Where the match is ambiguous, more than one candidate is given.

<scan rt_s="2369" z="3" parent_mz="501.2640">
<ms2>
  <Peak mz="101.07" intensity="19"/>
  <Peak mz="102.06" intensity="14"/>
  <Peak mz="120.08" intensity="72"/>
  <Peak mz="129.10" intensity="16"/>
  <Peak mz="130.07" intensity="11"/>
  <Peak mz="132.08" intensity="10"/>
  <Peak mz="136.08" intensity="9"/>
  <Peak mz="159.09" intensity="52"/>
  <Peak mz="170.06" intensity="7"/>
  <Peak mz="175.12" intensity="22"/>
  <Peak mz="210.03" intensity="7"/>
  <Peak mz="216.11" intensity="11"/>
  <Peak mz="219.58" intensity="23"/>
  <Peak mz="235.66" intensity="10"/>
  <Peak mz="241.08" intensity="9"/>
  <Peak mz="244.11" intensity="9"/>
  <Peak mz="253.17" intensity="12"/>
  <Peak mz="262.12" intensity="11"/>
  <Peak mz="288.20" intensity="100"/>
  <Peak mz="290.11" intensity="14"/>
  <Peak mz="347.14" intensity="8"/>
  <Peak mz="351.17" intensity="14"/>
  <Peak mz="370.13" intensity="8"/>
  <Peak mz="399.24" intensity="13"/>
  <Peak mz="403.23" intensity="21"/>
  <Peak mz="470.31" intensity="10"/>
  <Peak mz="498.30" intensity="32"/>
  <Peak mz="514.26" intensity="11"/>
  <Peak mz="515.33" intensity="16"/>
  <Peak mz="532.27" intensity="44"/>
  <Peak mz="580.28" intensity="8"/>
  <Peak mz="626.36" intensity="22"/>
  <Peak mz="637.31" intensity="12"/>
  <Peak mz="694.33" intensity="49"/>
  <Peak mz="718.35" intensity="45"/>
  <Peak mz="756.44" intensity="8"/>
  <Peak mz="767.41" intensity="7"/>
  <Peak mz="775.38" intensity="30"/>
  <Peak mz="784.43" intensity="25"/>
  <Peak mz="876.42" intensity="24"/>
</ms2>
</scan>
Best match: LREVQTGWEDLR (secure)
Mods: none; Chemical formula: C65H104N20O21; Monoisotopic mass: 1500.7685 Da; Mass error: +1.1 ppm; Bonds covered: 9 of 11; Protein: Spectrin beta chain, non-erythrocytic 2 (SPTBN2, O15020); Protein's organism: Homo sapiens; Neutral mass: 1500.770 Da; Order not shown by the fragments: L1-E3
Fragment annotation: 175.12 is y1, 288.20 is y2, 403.23 is y3, 532.27 is y4, 718.35 is y5, 775.38 is y6, 876.42 is y7, 399.24 is b3, 498.30 is b4, 626.36 is b5, 784.43 is b7, 514.26 is y4-H2O, 351.17 is y5-NH3 2+, 253.17 is b2-NH3, 767.41 is b7-NH3, 470.31 is a4, 756.44 is a7, 216.11 is int(GW-CO), 244.11 is int(GW), 101.07 is imm(Q), 102.06 is imm(E), 159.09 is imm(W)

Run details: Species sampled: Homo sapiens. Experimental condition: material: skin epidermis. Proteins were subjected to digestion with trypsin. Peptides were fragmented with HCD and the spectra were recorded on Q Exactive.